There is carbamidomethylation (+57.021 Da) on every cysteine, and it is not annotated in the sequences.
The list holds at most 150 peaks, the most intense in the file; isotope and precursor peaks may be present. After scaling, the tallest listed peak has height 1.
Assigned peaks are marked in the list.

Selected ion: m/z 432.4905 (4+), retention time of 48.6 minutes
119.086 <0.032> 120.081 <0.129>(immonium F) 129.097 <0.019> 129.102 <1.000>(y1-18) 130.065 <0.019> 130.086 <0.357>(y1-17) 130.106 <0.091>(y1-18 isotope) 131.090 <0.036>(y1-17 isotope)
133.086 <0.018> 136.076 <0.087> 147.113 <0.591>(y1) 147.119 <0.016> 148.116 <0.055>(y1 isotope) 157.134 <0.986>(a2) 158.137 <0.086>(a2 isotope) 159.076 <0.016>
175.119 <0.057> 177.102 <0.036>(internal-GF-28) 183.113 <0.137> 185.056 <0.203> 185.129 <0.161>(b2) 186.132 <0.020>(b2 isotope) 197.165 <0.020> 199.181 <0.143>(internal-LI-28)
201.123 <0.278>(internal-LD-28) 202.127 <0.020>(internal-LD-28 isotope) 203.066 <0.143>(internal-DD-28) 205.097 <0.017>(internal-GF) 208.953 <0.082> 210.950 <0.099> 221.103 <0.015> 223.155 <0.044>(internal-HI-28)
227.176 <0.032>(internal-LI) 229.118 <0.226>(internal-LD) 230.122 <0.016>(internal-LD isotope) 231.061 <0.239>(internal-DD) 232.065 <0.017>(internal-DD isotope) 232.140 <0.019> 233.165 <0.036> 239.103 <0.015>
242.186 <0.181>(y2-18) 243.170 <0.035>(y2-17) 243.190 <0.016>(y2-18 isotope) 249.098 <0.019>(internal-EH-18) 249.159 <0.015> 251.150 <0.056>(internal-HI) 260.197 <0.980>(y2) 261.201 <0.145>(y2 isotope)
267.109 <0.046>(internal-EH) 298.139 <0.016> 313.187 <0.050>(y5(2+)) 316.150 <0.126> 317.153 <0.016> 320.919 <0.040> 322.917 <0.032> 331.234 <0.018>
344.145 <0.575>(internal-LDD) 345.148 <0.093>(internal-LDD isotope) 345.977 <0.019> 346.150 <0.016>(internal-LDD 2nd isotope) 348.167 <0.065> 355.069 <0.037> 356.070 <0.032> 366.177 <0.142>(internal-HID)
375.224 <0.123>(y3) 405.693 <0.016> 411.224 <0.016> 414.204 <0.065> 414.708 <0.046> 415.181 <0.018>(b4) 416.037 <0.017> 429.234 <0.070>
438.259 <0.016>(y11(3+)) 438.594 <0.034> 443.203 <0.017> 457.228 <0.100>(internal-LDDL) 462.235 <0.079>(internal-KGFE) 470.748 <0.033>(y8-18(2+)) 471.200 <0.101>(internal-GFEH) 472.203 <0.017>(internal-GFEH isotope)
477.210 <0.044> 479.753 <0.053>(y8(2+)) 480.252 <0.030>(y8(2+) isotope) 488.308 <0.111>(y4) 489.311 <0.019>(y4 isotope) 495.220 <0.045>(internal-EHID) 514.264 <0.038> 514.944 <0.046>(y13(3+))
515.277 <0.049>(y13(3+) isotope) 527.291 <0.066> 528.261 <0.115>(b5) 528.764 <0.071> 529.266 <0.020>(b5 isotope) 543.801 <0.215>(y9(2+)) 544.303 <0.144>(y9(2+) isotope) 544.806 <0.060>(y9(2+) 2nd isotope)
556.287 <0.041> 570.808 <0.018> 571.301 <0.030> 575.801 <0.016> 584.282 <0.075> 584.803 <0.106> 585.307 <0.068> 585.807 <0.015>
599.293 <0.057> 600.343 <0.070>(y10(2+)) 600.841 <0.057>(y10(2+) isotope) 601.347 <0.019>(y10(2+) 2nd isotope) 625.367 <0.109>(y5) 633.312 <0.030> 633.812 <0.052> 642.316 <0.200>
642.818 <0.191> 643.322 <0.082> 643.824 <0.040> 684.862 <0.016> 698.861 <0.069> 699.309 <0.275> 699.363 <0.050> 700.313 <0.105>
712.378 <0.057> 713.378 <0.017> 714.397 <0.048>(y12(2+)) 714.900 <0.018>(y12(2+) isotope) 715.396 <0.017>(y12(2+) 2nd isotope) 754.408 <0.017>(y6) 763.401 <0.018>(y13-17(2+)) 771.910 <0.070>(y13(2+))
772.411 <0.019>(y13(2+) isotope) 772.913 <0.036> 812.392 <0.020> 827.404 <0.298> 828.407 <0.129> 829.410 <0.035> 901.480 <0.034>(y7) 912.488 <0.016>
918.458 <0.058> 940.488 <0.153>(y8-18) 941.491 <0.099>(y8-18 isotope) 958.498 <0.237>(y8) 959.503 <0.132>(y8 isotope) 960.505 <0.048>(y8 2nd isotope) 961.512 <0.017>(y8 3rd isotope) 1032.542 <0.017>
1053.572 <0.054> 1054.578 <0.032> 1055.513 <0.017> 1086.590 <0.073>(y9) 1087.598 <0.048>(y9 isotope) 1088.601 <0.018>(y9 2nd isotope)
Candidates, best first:
1) ALDDLIKGFEHIDIK (99%)
Modifications: none; Elemental formula: C79H127N19O24; Calculated monoisotopic mass: 1725.9301 Da; Precursor error: +1.6 ppm; Matched intensity: 70%; Protein match: 2-dehydro-3-deoxyphosphooctonate aldolase (kdsA, B6EHH9); Protein positions: 270-284; Observed mass: 1725.933 Da; Residues whose order the peaks leave open: A1-L2

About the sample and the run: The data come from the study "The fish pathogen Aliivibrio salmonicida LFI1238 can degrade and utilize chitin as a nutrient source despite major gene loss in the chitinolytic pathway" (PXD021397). Sample origin: Aliivibrio salmonicida LFI1238. The peptides result from digestion with trypsin. These are HCD spectra acquired on Q Exactive.